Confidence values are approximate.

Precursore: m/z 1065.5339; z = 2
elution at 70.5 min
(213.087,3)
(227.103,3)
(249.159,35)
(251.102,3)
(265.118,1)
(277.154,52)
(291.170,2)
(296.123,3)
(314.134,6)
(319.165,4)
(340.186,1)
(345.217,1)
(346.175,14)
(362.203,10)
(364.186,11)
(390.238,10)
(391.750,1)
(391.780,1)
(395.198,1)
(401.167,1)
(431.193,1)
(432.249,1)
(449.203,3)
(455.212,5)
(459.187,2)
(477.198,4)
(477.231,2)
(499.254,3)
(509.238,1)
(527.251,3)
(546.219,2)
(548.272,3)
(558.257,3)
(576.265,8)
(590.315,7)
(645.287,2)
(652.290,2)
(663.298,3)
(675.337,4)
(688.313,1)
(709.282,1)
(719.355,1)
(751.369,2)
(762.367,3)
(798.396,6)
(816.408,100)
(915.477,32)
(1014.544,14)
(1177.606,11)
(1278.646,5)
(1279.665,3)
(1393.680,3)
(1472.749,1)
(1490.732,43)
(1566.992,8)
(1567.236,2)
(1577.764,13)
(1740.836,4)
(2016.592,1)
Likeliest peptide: LYIYSPDTYVVPELDGSAK (prob. 99%)
Calculated mass: 2129.0569 Da
Explained intensity: 88%
Bond coverage: 14 of 18
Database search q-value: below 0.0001
Order not fixed by the main ion series: L1-Y2, G16-K19
Peak annotations: 816.408 y8, 277.154 b2, 1490.732 y14, 249.159 a2, 915.477 y9, 1014.544 y10, 346.175 internal IYS-H2O, 1577.764 y15, 1177.606 y11, 364.186 internal IYS, 390.238 b3, 362.203 y4, 576.265 internal PDTYV, 590.315 y6, 798.396 y8-H2O, 314.134 internal PDT, 1278.646 y12, 455.212 internal PELD, 675.337 internal PDTYVV, 1740.836 y16, 477.198 internal PDTY, 251.102 internal YS, 213.087 internal PD, 227.103 internal PE, 296.123 internal PDT-H2O, 1393.680 y13, 527.251 internal YIYS, 477.231 y5, 340.186 internal PEL, 265.118 internal TY, 401.167 internal SPDT, 719.355 y7

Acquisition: The sample was taken from Schistosoma mansoni. Conditions of this sample: material: esophageal fragment of adult worm; time: adult, 45 days after mouse infection. Proteolytic enzyme: trypsin. Acquired on Q Exactive HF.